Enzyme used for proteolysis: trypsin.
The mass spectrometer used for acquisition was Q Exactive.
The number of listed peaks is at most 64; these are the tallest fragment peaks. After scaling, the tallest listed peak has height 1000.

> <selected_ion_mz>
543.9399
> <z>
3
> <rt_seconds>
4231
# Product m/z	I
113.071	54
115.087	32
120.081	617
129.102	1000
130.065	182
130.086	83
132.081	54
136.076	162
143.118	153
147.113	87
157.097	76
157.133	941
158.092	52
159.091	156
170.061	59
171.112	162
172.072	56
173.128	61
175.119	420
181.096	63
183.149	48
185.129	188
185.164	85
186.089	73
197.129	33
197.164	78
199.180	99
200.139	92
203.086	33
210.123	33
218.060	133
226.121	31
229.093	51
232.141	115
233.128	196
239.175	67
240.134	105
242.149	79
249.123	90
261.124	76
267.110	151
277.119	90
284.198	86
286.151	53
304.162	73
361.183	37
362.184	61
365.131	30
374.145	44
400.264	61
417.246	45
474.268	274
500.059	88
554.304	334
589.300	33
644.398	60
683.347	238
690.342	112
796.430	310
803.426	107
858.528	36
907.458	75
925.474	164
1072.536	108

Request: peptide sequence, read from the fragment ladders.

Precursor neutral mass is 1628.798 Da (m/z 543.9399, charge state 3+).

The y-ion series, read from the C-terminus, with a start of 19.018 (water plus a proton):
y1 175.119: +156.101 = R
y2 304.162: +129.043 = E
y3 417.246: +113.084 = L/I
y4 554.304: +137.058 = H
y5 683.347: +129.043 = E
y6 796.430: +113.083 = L/I
y7 925.474: +129.044 = E
y8 1072.536: +147.062 = F
From the last y ion to the whole peptide (MH+): 557.27 = a gap, left open

The b series is read from the N-terminus and starts from a proton (1.007):
b2 185.129: +184.122 = tentatively A + L/I, order unknown
b3 242.149: +57.020 = G

From b 242.149, y 1072.536 and the neutral mass: 316.13 = a gap, left open

These singly charged ions give only part of the sequence: <184.122>G<316.13>FELEHLER. Mass does not tell L from I, so L stands for either.

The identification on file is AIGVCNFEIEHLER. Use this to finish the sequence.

184.122: AI, 184.121 by calculation
316.13: VCN, 316.121 by calculation
Total: 1628.798 Da calculated, 1628.798 Da from the precursor.

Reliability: 99%
Fragment assignments: [(120.081, "immonium F"), (129.102, "int(GV-CO)"), (143.118, "int(IG-CO)"), (157.097, "int(GV)"), (157.133, "a2"), (158.092, "y1-NH3"), (171.112, "int(IG)"), (175.119, "y1"), (185.129, "b2"), (203.086, "int(VC)"), (218.060, "int(CN)"), (242.149, "b3"), (249.123, "int(FE-CO)"), (267.110, "int(EH)"), (277.119, "int(FE)"), (286.151, "y2-H2O"), (304.162, "y2"), (365.131, "int(CNF)"), (417.246, "y3"), (554.304, "y4"), (683.347, "y5"), (796.430, "y6"), (907.458, "y7-H2O"), (925.474, "y7"), (1072.536, "y8")]